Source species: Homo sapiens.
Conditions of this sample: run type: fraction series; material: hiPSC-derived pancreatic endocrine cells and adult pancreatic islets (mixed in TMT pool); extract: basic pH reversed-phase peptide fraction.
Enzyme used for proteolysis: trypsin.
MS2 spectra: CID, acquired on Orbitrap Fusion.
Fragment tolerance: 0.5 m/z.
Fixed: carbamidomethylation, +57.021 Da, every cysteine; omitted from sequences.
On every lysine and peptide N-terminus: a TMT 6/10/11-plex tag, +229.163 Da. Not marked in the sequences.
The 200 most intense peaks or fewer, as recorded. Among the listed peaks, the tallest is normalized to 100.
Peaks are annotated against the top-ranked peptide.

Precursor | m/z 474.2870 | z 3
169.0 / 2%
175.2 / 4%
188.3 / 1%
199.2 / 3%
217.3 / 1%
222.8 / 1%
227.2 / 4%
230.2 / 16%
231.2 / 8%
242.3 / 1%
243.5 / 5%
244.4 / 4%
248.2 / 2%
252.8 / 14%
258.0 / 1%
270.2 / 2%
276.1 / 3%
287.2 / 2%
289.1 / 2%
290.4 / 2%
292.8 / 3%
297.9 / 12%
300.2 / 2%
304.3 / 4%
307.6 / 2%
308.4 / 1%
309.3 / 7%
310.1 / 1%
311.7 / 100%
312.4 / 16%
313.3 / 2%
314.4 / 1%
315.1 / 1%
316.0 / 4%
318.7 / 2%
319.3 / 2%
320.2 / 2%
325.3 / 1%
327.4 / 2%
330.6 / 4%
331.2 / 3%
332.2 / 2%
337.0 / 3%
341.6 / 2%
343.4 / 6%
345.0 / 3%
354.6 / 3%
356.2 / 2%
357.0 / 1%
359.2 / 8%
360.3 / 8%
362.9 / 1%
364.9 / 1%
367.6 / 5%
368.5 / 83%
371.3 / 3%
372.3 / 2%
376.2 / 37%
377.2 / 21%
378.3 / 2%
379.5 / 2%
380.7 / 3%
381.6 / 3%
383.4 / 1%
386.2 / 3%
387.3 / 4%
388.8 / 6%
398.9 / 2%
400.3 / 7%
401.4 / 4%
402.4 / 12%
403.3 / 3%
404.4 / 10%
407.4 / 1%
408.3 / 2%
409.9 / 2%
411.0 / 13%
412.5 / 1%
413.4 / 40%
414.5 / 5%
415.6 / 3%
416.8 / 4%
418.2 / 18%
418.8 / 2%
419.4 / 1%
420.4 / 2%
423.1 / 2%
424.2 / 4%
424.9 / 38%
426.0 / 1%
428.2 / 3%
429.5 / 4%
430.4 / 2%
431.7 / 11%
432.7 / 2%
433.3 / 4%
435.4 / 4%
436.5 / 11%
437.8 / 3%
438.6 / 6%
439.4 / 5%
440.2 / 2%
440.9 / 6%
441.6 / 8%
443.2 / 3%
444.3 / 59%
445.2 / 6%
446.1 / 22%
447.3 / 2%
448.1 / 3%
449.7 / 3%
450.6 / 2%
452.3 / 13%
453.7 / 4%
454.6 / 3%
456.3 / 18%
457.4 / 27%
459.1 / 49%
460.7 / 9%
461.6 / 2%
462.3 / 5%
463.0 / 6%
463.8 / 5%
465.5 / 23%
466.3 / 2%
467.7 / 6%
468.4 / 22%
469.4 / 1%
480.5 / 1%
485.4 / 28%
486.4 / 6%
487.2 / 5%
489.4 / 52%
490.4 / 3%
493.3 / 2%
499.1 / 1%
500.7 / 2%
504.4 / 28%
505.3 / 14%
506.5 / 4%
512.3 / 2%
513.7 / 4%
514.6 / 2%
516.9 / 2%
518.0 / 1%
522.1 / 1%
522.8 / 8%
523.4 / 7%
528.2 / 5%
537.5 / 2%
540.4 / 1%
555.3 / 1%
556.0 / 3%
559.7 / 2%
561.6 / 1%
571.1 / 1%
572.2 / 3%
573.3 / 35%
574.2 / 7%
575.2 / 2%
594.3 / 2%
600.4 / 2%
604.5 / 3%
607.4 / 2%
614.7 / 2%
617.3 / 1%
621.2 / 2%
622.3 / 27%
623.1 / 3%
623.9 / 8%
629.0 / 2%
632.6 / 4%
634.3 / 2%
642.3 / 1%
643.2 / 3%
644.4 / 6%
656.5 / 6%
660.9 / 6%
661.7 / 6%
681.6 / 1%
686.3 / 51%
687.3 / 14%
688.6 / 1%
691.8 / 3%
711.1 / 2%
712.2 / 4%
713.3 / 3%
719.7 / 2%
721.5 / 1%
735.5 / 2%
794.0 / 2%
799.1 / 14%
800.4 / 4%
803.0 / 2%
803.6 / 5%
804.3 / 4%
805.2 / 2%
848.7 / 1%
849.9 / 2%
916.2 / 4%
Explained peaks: y(2) +TR 276.1 | y(4) +PA 444.3 | y(6) +LE 686.3 | b(2) +VG 386.2 | b(3) +V 485.4 | b(4) +H 622.3 | b(4) 2+ 311.7 | b(5) 2+ +L 368.5 | b(6) 2+ +L 424.9 | b(7) 2+ +E 489.4 | y(5) or b(9) 2+ 573.3 | y(4) isotope 445.2 | b(3) isotope 486.4 | b(4) isotope 623.1 | y(6) isotope 687.3
Likeliest peptide: VGVHLLEPATR [almost certain, 98%]
Mods: only the fixed ones; Molecular formula: C61[13C]4H110N17[15N]O17; Precursor error: -0.6 ppm; Share of listed intensity explained: 35%; Neutral mass: 1419.839 Da